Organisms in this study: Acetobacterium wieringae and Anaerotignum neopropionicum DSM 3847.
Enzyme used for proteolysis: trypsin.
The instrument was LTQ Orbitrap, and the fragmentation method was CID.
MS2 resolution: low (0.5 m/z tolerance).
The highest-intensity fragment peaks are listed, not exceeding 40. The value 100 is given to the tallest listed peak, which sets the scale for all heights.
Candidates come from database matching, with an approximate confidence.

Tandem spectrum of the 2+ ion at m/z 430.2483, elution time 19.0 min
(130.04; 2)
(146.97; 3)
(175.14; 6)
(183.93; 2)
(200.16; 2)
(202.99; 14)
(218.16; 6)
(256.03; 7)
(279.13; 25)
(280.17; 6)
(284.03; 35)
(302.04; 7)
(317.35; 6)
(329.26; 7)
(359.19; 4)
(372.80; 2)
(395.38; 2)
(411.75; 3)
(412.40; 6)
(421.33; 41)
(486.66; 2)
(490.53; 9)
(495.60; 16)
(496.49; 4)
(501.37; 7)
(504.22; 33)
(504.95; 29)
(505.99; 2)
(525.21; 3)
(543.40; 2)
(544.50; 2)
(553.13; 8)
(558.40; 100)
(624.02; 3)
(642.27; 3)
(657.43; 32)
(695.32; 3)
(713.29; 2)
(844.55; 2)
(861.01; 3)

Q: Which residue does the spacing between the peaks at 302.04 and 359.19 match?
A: The interval measures 57.15 and matches glycine (G), residue mass 57.02.

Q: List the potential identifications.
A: DSVGAIVAK (confidence 99%)

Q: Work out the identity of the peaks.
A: 146.97 y1 | 218.16 y2 | 317.35 y3 | 501.37 y5 | 558.40 y6 | 657.43 y7 | 329.26 y7++ | 372.80 y8++ | 202.99 b2 | 302.04 b3 | 359.19 b4 | 543.40 b6 | 642.27 b7 | 713.29 b8 | 200.16 y2-H2O | 284.03 b3-H2O | 525.21 b6-H2O | 695.32 b8-H2O | 175.14 a2 | 421.33 p-H2O++

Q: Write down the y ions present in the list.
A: y1, y2, y3, y5, y6, y7 and y8.

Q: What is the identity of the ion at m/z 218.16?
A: m/z 218.16 = y2; the last 2 residues (AK), charge 1+.